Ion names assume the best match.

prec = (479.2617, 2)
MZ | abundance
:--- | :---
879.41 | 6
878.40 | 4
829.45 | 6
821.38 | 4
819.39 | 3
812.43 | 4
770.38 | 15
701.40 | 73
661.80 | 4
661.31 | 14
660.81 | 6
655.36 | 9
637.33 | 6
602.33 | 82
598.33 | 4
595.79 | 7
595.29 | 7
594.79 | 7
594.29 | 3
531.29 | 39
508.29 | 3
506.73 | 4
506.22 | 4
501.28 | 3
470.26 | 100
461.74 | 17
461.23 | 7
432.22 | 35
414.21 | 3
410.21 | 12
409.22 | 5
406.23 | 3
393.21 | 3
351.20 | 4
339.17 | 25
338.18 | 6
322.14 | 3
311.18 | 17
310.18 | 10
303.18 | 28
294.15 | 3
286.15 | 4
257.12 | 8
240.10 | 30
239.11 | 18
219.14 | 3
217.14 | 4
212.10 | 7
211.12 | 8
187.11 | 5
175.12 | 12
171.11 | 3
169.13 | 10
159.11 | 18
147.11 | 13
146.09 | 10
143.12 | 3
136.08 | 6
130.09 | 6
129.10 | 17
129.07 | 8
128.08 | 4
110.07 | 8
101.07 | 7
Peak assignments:
* 101.07 = a1
* 143.12 = internal-VA-28
* 171.11 = internal-VA
* 175.12 = y1
* 239.11 = b2-18
* 240.10 = b2-17
* 257.12 = b2
* 286.15 = y2-17
* 303.18 = y2
* 338.18 = b3-18
* 339.17 = b3-17
* 406.23 = y7-18^2
* 409.22 = b4-18
* 410.21 = b4-17
* 414.21 = y3-18
* 432.22 = y3
* 470.26 = prec-18^2
* 508.29 = b5-18
* 531.29 = y4
* 602.33 = y5
* 637.33 = b6-18
* 701.40 = y6
* 812.43 = y7-17
* 829.45 = y7
Assignment: QQVAVEQR
Confidence in the match: very high, 99%
Competing matches: nothing close
Modifications: none | Elemental formula: C39H68N14O14 | Monoisotopic mass: 956.5039 Da | Precursor error: +5.1 ppm | Share of listed intensity explained: 64% | Bond coverage: 7 of 7 | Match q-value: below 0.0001 | Organism: Nitratidesulfovibrio vulgaris | Precursor neutral mass: 956.509 Da
Likely interfering peptide: SVDGPPQTR [z=2] - b2 187.11, y4 501.28, y5 598.33, y6 655.36, y7 770.38

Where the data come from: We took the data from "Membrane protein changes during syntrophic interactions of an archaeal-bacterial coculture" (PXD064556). Species listed for the study: Nitratidesulfovibrio vulgaris str. Hildenborough and Methanococcus maripaludis S2. Sample details: material: whole cells; medium: CCMA medium, anaerobic, 37 °C; time: stationary phase. Proteolytic enzyme: trypsin. Instrument = Orbitrap Exploris 480; fragmentation = HCD.